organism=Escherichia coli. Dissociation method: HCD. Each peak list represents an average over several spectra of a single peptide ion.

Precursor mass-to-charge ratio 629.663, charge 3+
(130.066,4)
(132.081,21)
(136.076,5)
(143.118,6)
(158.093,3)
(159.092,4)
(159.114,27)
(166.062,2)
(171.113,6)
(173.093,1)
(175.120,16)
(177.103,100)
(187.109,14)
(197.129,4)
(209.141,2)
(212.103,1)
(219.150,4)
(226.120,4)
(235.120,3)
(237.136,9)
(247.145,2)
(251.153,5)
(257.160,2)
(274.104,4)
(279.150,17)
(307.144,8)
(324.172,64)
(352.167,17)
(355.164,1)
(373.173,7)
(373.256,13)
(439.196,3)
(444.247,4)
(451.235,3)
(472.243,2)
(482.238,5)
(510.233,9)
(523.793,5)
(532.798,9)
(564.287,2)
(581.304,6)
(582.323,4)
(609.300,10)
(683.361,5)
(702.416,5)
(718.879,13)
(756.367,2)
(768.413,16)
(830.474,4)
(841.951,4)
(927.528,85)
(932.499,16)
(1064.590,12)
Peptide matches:
* [+57.0215]-FFVASDVHPQTLDVVR 99%
Mods: carbamidomethylation on the N-terminus | Formula: C86H131N23O25 | Calculated monoisotopic mass: 1885.9686 Da | Matched intensity: 74% | Bonds covered: 11 of 15 | Protein match: Glycine dehydrogenase (decarboxylating) (gcvP, P33195) | Taxon: Escherichia coli | Stretches of unproven order: D6-V7, T11-D13
Peaks accounted for: 175.12: y1, 373.26: y3, 702.42: y6, 830.47: y7, 927.53: y8, 1064.59: y9, 532.80: y9++, 683.36: y12++, 718.88: y13++, 768.41: y14++, 841.95: y15++, 352.17: b2, 451.24: b3, 609.30: b5, 158.09: y1-NH3, 257.16: y2-NH3, 523.79: y9-H2O++, 177.10: a1, 324.17: a2, 581.30: a5, 143.12: internal-VA-CO, 171.11: internal-VA, 209.14: internal-VH-CO, 219.15: internal-FV-CO, 226.12: internal-PQ, 235.12: internal-HP, 237.14: internal-VH, 247.15: internal-FV, 274.10: internal-ASD, 373.17: internal-VASD, 439.20: internal-SDVH